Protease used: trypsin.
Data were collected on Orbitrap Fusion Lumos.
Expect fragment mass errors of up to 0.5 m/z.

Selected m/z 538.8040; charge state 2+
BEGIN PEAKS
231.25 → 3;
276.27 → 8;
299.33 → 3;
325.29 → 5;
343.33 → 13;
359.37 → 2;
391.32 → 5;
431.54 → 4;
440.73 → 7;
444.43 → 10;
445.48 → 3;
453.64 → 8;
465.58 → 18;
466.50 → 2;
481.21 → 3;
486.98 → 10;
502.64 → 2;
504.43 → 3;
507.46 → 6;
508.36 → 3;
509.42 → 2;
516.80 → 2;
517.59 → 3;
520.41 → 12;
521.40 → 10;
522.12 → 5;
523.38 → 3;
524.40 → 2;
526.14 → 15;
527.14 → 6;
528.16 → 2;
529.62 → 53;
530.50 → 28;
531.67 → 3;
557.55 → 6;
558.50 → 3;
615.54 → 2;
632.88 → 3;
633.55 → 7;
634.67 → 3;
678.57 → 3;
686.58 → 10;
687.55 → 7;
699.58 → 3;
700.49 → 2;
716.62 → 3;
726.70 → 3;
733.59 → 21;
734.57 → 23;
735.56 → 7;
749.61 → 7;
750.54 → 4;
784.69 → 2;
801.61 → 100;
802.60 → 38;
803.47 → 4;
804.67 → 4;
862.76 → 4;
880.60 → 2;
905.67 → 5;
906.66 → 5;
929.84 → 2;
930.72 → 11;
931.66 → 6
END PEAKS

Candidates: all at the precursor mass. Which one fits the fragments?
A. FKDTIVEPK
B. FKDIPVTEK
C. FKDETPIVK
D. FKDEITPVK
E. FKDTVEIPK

FKDEITPVK, option D. Matched ions (b and y): 8 for A, 10 for B, 11 for C, 13 for D and 8 for E.

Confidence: very high
Peak identities: b2 at 276.27, y3 at 343.33, b3 at 391.32, y4 at 444.43, y4 M+1 at 445.48, y8(2+) at 465.58, b4 at 520.41, prec-H2O(2+) at 529.62, y5 at 557.55, y5 M+1 at 558.50, b5-H2O at 615.54, b5 at 633.55, b5 M+1 at 634.67, y6 at 686.58, b6-H2O at 716.62, b6 at 734.57, b6 M+1 at 735.56, y7 at 801.61, y7 M+1 at 802.60, b8 at 930.72, b8 M+1 at 931.66